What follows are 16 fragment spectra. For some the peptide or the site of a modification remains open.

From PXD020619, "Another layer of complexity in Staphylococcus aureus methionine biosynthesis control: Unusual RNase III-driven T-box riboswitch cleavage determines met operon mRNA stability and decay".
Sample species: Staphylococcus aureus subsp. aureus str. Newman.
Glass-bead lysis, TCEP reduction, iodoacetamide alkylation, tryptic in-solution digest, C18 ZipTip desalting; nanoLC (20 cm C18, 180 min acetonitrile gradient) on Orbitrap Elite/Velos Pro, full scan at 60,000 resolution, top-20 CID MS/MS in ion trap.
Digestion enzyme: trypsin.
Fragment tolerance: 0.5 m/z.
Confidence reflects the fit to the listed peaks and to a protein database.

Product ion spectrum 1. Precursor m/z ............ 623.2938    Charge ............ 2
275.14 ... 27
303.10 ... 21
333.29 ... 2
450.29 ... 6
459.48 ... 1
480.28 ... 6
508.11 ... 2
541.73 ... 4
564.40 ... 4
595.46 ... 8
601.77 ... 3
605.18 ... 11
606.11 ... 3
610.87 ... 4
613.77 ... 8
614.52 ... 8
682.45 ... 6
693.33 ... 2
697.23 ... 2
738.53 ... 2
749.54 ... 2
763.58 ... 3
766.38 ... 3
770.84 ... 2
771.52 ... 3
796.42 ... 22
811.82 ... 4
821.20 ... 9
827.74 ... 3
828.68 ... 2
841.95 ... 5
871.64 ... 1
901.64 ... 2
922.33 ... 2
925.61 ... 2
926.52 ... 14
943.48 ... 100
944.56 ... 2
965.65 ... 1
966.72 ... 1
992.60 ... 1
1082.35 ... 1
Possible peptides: {"(+26)-YLFNSDFGEK": 0.50}
Assigned peaks: {"275.14": "a2", "303.10": "b2", "333.29": "y3", "450.29": "b3", "480.28": "y4", "564.40": "b4", "595.46": "y5", "614.52": "p-18(2+)", "682.45": "y6", "766.38": "b6", "796.42": "y7", "926.52": "y8-17", "943.48": "y8", "944.56": "y8+i"}

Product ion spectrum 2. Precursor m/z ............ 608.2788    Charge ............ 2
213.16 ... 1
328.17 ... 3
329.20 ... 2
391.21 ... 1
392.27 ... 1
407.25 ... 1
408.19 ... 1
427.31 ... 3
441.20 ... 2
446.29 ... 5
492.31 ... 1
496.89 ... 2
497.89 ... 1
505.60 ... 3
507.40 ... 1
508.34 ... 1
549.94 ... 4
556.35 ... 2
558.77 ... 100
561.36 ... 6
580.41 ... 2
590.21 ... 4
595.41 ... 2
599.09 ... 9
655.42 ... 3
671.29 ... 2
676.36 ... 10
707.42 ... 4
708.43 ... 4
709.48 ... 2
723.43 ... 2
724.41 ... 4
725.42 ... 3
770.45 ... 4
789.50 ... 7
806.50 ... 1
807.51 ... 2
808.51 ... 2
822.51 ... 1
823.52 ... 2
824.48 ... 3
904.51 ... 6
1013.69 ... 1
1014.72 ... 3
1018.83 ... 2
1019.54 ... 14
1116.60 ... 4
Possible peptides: {"VPDDLDDFNR(+10)": 0.99}
Precursor error: -1.0 ppm
Cleavages seen: 7 of 9
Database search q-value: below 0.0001
Species: Staphylococcus aureus
Assigned peaks: {"427.31": "b4", "446.29": "y3", "558.77": "y9(2+)", "561.36": "y4", "599.09": "p-18(2+)", "655.42": "b6", "676.36": "y5", "770.45": "b7", "789.50": "y6", "904.51": "y7", "1019.54": "y8", "1116.60": "y9"}

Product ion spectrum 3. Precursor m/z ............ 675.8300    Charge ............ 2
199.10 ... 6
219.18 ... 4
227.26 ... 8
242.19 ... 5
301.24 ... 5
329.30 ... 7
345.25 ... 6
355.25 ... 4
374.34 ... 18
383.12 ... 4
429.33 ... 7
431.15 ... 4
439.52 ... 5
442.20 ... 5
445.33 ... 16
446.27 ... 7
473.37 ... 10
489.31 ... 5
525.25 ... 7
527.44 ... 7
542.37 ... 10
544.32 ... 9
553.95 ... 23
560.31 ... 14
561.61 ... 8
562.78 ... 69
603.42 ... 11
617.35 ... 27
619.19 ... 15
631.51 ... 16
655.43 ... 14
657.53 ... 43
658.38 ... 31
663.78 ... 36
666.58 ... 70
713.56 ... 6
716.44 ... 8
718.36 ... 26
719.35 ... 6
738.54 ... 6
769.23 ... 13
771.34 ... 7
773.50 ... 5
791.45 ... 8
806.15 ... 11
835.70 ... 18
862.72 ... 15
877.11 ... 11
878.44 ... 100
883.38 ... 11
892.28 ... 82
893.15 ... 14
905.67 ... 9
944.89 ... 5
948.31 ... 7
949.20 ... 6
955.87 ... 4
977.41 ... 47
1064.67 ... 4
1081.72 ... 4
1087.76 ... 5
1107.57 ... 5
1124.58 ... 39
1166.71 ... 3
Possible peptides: {"ILFVC(cam)TGNTC(cam)R(+10)": 0.99}
Precursor error: -0.4 ppm
Cleavages seen: 9 of 10
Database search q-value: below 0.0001
Assigned peaks: {"227.26": "b2", "345.25": "y2", "374.34": "b3", "429.33": "y3-17", "445.33": "a4", "446.27": "y3", "473.37": "b4", "489.31": "y8(2+)", "542.37": "y4-18", "553.95": "y9-18(2+)", "560.31": "y4", "562.78": "y9(2+)", "617.35": "y5", "666.58": "p-18(2+)", "716.44": "b6-18", "718.36": "y6", "719.35": "y6+i", "773.50": "b7-18", "791.45": "b7", "878.44": "y7", "905.67": "b8", "977.41": "y8", "1107.57": "y9-17", "1124.58": "y9", "1166.71": "b10"}

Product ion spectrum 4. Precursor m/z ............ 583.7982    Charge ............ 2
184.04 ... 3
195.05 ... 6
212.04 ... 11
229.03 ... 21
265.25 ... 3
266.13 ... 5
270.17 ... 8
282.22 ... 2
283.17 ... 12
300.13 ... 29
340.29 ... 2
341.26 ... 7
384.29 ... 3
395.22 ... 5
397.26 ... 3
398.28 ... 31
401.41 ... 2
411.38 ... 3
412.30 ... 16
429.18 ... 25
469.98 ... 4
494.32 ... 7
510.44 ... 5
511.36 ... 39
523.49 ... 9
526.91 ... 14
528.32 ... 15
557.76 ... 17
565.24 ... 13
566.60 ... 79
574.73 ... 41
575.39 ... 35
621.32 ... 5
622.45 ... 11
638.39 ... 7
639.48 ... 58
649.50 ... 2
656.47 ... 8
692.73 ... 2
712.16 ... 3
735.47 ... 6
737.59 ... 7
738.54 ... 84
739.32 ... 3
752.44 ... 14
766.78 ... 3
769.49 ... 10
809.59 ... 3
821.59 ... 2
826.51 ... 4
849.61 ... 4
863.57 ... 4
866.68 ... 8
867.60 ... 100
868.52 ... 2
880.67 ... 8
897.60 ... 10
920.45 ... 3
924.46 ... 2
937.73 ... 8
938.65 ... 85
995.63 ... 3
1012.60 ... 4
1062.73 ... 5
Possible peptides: {"NNAEVQLGADK(+8)": 0.99}
Precursor error: -0.0 ppm
Cleavages seen: 10 of 10
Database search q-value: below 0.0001
Assigned peaks: {"212.04": "b2-17", "229.03": "b2", "270.17": "y2", "282.22": "b3-18", "283.17": "b3-17", "300.13": "b3", "341.26": "y3", "398.28": "y4", "401.41": "a4", "411.38": "b4-18", "412.30": "b4-17", "429.18": "b4", "469.98": "y9(2+)", "494.32": "y5-17", "510.44": "b5-18", "511.36": "y5", "526.91": "y10(2+)", "528.32": "b5", "574.73": "p-18(2+)", "622.45": "y6-17", "638.39": "b6-18", "639.48": "y6", "656.47": "b6", "738.54": "y7", "752.44": "b7-17", "769.49": "b7", "826.51": "b8", "849.61": "y8-18", "867.60": "y8", "868.52": "y8+i", "897.60": "b9", "938.65": "y9", "1012.60": "b10"}

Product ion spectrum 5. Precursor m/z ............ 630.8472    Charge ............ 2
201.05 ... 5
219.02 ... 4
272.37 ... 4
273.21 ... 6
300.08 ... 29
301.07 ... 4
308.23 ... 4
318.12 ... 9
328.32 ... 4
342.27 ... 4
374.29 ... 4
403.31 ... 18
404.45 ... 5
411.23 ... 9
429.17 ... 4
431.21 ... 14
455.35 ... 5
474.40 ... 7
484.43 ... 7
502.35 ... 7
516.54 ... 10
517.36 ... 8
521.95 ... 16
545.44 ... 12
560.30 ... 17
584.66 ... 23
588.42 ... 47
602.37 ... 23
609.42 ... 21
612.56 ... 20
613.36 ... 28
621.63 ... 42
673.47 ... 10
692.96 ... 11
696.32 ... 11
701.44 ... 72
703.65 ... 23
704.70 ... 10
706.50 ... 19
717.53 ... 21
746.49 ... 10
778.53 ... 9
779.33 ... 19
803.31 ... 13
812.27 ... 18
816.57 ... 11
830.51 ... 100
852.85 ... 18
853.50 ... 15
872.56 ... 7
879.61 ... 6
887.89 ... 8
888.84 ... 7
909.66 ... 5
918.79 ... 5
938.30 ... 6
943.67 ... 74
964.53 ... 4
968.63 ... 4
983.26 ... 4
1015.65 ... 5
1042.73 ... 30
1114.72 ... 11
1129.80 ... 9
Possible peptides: {"MSVLELNDLVK": 0.99}
Precursor error: +0.3 ppm
Cleavages seen: 9 of 10
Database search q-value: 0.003
Species: Staphylococcus aureus
Assigned peaks: {"201.05": "b2-18", "219.02": "b2", "300.08": "b3-18", "318.12": "b3", "403.31": "a4", "431.21": "b4", "474.40": "y4", "521.95": "y9(2+)", "560.30": "b5", "588.42": "y5", "621.63": "p-18(2+)", "673.47": "b6", "701.44": "y6", "830.51": "y7", "943.67": "y8", "1015.65": "b9", "1042.73": "y9", "1114.72": "b10", "1129.80": "y10"}

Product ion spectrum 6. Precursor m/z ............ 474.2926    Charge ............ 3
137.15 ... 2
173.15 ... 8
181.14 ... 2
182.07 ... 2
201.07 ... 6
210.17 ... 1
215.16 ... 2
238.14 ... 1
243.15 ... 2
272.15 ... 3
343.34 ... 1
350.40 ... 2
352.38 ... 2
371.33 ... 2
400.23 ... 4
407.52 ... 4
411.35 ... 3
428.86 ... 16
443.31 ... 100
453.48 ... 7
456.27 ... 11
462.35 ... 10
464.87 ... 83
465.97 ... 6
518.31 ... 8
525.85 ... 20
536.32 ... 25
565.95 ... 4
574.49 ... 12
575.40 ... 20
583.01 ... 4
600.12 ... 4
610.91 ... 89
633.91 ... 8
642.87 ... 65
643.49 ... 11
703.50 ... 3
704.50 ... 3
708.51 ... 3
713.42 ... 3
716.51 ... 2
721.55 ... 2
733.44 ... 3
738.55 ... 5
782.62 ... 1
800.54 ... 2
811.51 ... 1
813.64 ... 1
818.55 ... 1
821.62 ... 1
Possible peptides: {"K(+8)HFDLR(+10)PAGIIK(+8)": 0.35}
Assigned peaks: {"443.31": "y8(2+)", "518.31": "b4-18", "536.32": "b4", "574.49": "y10(2+)", "642.87": "y11(2+)"}

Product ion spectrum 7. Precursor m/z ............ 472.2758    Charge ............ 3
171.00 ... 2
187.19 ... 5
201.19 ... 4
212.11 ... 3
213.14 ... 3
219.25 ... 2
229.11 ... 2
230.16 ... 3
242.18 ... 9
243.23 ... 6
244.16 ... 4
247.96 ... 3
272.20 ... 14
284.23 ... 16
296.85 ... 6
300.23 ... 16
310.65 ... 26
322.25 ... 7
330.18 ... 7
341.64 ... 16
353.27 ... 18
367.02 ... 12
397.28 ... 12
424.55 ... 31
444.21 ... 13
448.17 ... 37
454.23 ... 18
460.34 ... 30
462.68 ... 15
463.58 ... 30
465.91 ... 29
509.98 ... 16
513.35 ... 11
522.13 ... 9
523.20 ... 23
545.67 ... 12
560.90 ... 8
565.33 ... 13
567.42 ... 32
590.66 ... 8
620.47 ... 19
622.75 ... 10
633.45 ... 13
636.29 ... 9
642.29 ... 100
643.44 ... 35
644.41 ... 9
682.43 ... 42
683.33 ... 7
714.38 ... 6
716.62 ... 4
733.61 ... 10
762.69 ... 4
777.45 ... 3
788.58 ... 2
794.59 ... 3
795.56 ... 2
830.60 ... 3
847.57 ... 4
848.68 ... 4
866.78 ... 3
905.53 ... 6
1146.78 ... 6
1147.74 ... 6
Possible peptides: {"K(+8)AVDTPIDGIEK(+8)L": 0.99}
Precursor error: +0.4 ppm
Cleavages seen: 8 of 12
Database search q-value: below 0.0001
Species: Staphylococcus aureus
Assigned peaks: {"284.23": "y5(2+)", "310.65": "b6(2+)", "341.64": "y6(2+)", "397.28": "y3", "424.55": "b8(2+)", "444.21": "b9-18(2+)", "509.98": "b10(2+)", "523.20": "b5", "565.33": "b11-18(2+)", "567.42": "y5", "620.47": "b6", "633.45": "b12-18(2+)", "642.29": "b12(2+)", "682.43": "y6", "683.33": "y6+i", "733.61": "b7", "905.53": "b9", "1147.74": "b11"}

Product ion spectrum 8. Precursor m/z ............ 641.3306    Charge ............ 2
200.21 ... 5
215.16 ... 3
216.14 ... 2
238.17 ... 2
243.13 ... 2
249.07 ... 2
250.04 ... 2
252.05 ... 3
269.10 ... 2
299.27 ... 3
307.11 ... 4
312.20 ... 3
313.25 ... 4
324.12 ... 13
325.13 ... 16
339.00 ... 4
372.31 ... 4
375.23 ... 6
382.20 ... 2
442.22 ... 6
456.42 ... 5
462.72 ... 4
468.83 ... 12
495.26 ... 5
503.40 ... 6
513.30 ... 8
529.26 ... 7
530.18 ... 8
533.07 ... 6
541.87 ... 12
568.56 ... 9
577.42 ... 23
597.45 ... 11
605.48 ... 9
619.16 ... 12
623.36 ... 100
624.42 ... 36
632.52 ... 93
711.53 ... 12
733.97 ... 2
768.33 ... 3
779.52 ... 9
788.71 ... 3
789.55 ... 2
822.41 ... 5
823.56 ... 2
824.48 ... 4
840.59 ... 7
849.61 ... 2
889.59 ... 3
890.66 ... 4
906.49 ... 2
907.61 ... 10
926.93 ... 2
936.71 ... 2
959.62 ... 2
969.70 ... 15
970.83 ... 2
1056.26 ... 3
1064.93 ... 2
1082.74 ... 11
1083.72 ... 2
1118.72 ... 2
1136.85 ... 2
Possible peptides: {"(cam)-AAIEEAHKNNK": 0.70}
Assigned peaks: {"200.21": "b2", "313.25": "b3", "375.23": "y3", "442.22": "b4", "503.40": "y4", "541.87": "y9(2+)", "568.56": "b10(2+) or y10-18(2+)", "577.42": "y10(2+)", "632.52": "p-18(2+)", "711.53": "y6", "779.52": "b7", "840.59": "y7", "889.59": "b8-18", "890.66": "b8-17", "907.61": "b8", "969.70": "y8", "970.83": "y8+i", "1082.74": "y9", "1083.72": "y9+i", "1118.72": "b10-17"}

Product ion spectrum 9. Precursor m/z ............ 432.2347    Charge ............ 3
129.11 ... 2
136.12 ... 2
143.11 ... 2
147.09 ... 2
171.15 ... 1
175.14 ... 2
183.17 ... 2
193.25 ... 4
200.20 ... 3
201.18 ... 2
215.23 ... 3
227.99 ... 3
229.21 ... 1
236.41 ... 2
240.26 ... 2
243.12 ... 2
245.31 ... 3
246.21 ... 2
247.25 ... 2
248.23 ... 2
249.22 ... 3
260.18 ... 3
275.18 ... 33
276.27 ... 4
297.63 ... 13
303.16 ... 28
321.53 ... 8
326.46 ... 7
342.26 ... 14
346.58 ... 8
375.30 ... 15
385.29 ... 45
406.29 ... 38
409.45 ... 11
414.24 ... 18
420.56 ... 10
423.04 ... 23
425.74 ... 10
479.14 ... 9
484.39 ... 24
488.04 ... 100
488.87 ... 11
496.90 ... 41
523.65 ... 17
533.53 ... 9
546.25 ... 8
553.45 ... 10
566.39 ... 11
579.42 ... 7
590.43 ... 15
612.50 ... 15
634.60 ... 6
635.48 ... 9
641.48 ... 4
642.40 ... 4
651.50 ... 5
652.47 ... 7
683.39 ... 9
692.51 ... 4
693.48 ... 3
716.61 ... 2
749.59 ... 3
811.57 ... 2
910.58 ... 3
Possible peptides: {"(+26)-YLQDHQVPIR": 0.75}
Assigned peaks: {"136.12": "imm(Y)", "175.14": "y1", "193.25": "y3(2+)", "275.18": "a2", "303.16": "b2", "342.26": "b5(2+)", "375.30": "y6(2+)", "385.29": "y3", "406.29": "b6(2+)", "414.24": "b3-17", "484.39": "y4", "488.04": "y8-18(2+)", "496.90": "y8(2+)", "546.25": "b4", "553.45": "y9(2+)", "612.50": "y5", "683.39": "b5", "749.59": "y6", "811.57": "b6", "910.58": "b7"}

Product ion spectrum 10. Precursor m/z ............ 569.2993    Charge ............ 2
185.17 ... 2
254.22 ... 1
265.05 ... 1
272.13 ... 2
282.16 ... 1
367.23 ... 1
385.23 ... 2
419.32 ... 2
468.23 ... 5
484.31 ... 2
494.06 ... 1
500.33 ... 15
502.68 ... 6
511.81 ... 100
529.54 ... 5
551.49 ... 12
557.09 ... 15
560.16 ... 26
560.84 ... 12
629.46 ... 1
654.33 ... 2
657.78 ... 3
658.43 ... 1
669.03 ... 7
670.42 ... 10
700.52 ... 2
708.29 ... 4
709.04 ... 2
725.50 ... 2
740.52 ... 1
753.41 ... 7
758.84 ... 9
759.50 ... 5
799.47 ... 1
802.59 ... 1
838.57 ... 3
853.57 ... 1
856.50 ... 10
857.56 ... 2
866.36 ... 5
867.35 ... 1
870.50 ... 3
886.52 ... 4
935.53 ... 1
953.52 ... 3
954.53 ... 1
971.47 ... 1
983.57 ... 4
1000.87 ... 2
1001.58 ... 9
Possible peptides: {"DR(+10)GEWVISR(+10)": 0.99}
Precursor error: -0.1 ppm
Cleavages seen: 7 of 8
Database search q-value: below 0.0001
Species: Staphylococcus aureus
Assigned peaks: {"185.17": "y1", "385.23": "y3", "468.23": "b4", "484.31": "y4", "511.81": "y8(2+)", "560.16": "p-18(2+)", "654.33": "b5", "670.42": "y5", "753.41": "b6", "856.50": "y7", "857.56": "y7+i", "866.36": "b7", "867.35": "b7+i", "953.52": "b8", "954.53": "b8+i"}

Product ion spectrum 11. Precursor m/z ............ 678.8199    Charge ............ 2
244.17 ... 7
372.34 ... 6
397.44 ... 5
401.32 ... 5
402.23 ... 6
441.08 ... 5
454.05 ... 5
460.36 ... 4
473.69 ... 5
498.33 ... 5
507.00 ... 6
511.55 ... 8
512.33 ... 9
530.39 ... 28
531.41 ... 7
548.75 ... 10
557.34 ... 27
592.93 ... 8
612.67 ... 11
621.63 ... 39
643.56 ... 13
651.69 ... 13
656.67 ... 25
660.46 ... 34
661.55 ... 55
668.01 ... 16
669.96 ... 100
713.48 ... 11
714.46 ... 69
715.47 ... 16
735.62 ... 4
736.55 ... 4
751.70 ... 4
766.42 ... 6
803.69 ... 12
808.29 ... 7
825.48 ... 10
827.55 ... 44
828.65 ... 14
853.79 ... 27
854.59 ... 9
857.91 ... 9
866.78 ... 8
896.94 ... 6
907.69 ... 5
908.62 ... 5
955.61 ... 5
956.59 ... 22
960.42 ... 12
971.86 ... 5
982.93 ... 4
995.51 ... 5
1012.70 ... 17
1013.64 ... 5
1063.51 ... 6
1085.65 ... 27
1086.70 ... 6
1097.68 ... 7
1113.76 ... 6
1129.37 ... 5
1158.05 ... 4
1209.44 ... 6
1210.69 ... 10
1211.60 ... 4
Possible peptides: {"DGATGQNAMNHIK": 0.99}
Precursor error: +0.0 ppm
Cleavages seen: 12 of 12
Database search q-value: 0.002
Assigned peaks: {"244.17": "b3", "397.44": "y3", "402.23": "b5", "507.00": "y9(2+)", "511.55": "y4", "512.33": "b6-18", "530.39": "b6", "531.41": "b6+i", "557.34": "y10(2+)", "592.93": "y11(2+)", "612.67": "y12-18(2+)", "621.63": "y12(2+)", "669.96": "p-18(2+)", "713.48": "y6", "715.47": "b8", "827.55": "y7", "828.65": "y7+i", "955.61": "y8", "960.42": "b10", "1012.70": "y9", "1013.64": "y9+i", "1097.68": "b11", "1113.76": "y10", "1210.69": "b12", "1211.60": "b12+i"}

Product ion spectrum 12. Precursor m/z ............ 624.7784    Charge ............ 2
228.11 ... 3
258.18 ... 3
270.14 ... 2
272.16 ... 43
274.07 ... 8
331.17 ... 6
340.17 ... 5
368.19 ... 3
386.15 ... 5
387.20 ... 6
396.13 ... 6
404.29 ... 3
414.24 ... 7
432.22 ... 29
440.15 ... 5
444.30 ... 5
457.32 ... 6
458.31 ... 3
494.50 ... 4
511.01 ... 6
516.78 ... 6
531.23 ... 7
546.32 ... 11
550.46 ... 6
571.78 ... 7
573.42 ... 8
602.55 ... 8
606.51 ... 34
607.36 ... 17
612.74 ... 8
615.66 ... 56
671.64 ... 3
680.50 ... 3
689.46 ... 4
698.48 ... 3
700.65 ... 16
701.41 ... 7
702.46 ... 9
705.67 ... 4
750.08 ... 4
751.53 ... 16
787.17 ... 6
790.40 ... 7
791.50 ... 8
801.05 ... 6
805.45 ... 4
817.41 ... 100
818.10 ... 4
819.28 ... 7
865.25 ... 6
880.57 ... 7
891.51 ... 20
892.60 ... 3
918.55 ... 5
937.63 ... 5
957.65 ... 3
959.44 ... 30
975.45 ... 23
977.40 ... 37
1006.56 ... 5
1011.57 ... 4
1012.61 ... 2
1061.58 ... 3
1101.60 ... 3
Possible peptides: {"(cam)-TDGTPFEGDPR": 0.75}
Assigned peaks: {"272.16": "y2", "274.07": "b2", "331.17": "b3", "387.20": "y3", "404.29": "a4", "414.24": "b4-18", "432.22": "b4", "444.30": "y4", "573.42": "y5", "615.66": "p-18(2+)", "805.45": "b7", "817.41": "y7", "918.55": "y8", "959.44": "b9-18", "975.45": "y9", "977.40": "b9"}

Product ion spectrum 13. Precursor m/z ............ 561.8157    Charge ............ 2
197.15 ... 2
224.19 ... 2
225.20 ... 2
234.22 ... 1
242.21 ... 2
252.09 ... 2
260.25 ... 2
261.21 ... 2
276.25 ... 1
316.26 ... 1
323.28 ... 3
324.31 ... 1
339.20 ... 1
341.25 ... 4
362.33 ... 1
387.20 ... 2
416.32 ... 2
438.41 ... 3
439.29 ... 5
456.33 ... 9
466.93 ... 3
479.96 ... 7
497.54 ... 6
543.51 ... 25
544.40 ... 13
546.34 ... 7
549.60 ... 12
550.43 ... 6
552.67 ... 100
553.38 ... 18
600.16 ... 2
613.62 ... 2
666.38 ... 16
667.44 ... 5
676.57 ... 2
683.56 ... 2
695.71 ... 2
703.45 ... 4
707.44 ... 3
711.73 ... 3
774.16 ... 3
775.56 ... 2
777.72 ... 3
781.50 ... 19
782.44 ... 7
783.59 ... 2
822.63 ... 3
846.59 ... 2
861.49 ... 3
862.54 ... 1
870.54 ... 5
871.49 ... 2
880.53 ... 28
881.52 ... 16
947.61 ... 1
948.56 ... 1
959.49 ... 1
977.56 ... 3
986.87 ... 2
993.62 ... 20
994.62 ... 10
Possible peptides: {"KLVDVQYTR via the M+1 peak": 0.90}
Cleavages seen: 7 of 8
Species: Staphylococcus aureus
Assigned peaks: {"276.25": "y2", "323.28": "b3-18", "341.25": "b3", "438.41": "b4-18", "456.33": "b4", "497.54": "y8(2+)", "552.67": "p-18(2+)", "666.38": "y5", "667.44": "y5+i", "683.56": "b6", "781.50": "y6", "782.44": "y6+i", "846.59": "b7", "880.53": "y7", "881.52": "y7+i", "947.61": "b8", "993.62": "y8", "994.62": "y8+i"}

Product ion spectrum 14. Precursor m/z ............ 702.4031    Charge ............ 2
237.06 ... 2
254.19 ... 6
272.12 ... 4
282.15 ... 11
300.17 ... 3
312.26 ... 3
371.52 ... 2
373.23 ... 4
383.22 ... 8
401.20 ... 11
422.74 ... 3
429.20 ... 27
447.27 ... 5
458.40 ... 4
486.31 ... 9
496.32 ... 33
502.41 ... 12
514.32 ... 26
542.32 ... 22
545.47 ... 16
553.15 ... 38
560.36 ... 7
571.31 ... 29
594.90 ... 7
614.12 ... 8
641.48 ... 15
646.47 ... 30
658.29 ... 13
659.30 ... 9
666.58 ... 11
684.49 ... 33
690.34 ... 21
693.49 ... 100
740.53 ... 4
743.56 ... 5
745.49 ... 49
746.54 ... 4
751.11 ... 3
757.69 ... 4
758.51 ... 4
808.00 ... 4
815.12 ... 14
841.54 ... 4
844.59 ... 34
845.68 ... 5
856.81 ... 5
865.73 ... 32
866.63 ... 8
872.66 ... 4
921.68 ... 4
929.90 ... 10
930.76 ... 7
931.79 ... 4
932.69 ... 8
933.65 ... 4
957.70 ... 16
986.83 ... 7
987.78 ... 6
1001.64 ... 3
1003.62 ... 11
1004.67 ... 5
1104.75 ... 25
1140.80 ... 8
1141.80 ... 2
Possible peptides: {"(cam)-EIFLVVTGANKR": 0.25, "(cam)-EIFIVVTGANKR": 0.25}
I/L variants: identical fragment masses.
Assigned peaks under the best match: {"282.15": "b2-18", "300.17": "b2", "429.20": "b3-18", "447.27": "b3", "542.32": "b4-18", "545.47": "y5", "553.15": "y10(2+)", "560.36": "b4", "641.48": "b5-18", "646.47": "y6", "693.49": "p-18(2+)", "740.53": "b6-18", "745.49": "y7", "746.54": "y7+i", "758.51": "b6", "841.54": "b7-18", "844.59": "y8", "845.68": "y8+i", "957.70": "y9", "1104.75": "y10"}

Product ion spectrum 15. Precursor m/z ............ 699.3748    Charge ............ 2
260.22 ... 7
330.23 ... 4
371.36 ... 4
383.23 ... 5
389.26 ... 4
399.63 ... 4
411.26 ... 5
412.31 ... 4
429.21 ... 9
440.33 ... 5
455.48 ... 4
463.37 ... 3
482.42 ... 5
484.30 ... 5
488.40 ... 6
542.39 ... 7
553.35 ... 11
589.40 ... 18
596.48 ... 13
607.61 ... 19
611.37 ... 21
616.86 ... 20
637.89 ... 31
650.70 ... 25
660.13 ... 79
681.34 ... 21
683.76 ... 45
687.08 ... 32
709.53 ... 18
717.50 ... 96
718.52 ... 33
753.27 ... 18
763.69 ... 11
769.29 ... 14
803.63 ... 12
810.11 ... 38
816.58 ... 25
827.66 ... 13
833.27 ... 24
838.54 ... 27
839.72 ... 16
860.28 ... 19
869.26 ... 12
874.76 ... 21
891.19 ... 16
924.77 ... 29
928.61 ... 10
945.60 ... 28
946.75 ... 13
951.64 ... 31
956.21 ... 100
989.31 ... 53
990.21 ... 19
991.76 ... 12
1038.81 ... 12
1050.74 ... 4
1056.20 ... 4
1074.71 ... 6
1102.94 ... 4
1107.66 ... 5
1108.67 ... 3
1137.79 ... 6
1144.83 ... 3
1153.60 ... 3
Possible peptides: {"EMSVLELNDLVK(+8)": 0.90}
Precursor error: -0.9 ppm
Cleavages seen: 8 of 11
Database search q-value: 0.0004
Species: Staphylococcus aureus
Assigned peaks: {"330.23": "b3-18", "429.21": "b4-18", "482.42": "y4", "542.39": "b5-18", "596.48": "y5", "709.53": "y6", "838.54": "y7", "839.72": "y7+i", "951.64": "y8", "1050.74": "y9", "1137.79": "y10", "1144.83": "b10"}

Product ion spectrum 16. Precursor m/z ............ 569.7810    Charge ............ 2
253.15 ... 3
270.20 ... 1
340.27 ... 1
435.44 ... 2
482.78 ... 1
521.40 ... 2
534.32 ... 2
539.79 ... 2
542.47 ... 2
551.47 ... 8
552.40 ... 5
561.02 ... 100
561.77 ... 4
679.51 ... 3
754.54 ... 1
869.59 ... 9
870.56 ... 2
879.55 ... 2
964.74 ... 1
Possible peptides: {"QMSIHEVER(+10)": 0.40}
Assigned peaks: {"561.02": "p-18(2+)", "679.51": "y5", "879.55": "y7"}